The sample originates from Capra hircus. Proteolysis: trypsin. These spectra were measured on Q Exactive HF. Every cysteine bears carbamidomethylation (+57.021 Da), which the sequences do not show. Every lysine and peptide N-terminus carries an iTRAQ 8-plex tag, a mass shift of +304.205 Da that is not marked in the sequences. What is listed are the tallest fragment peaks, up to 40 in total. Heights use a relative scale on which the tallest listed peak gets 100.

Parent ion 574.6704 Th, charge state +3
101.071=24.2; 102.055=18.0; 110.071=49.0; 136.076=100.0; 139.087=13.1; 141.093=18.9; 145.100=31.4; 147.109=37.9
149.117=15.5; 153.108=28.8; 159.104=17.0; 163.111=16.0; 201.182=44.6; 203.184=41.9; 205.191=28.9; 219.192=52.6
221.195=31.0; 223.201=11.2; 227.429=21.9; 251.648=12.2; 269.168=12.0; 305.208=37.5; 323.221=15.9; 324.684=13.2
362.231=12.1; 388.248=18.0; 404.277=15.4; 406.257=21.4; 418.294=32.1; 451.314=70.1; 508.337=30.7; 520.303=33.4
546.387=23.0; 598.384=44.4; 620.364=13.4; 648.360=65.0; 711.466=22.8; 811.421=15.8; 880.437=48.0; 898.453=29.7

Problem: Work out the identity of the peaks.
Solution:
ion	m/z
y1 +K	451.314
y2 +F	598.384
y3 +L	711.466
b1 +T	406.257
b2 +N	520.303
b3 +Q	648.360
b4 +Y	811.421
b5 +S	898.453
b5-H2O	880.437
a3	620.364
imm(Q)	101.071
imm(Y)	136.076

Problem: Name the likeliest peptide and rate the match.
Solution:
- TNQYSILFK [99%]